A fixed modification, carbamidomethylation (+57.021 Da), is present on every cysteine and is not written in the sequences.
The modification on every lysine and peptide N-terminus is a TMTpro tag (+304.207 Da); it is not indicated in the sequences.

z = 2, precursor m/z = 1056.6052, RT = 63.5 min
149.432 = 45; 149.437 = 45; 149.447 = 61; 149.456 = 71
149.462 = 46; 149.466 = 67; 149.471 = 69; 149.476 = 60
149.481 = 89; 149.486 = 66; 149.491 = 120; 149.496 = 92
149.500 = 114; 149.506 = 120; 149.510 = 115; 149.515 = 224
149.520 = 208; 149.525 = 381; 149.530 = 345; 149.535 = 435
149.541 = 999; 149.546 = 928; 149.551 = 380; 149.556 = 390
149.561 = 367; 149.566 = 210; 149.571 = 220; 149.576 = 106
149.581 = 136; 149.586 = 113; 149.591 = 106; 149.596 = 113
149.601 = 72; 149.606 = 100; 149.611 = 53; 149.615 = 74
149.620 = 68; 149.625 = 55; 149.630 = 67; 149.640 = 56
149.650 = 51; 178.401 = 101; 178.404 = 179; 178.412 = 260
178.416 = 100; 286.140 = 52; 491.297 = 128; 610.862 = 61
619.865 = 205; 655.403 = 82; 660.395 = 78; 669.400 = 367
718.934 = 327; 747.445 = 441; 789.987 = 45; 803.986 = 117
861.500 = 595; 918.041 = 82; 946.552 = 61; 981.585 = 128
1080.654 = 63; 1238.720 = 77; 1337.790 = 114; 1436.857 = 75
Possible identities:
  KEDVGTVVGIDLGTT | 98%
Chemical formula: C80[13C]14H160N18[15N]4O31
Matched intensity: 23%
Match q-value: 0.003
Species: Homo sapiens
Termini: one end was not made by the enzyme
Annotated peaks: b3 981.59 | b4 1080.65 | b6 1238.72 | b7 1337.79 | b7²⁺ 669.40 | b8 1436.86 | b8²⁺ 718.93 | b9²⁺ 747.45 | b10²⁺ 803.99 | b11²⁺ 861.50 | b12²⁺ 918.04 | b13²⁺ 946.55 | b7-H2O²⁺ 660.40 | internal-GID 286.14

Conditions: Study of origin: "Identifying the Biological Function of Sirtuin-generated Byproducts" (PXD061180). In terms of species, the sample is from Homo sapiens. Experimental condition: strain: HCT116; material: cell lysate; extract: soluble fraction after 48-58 °C heat gradient; multiplexed treatments: water control, O-acetyl-ADP-ribose, ADP-ribose, nicotinamide, NAD, AMP (1 mM each). Digestion of the proteins employed trypsin. Instrument: Orbitrap Fusion Lumos; fragmentation: HCD.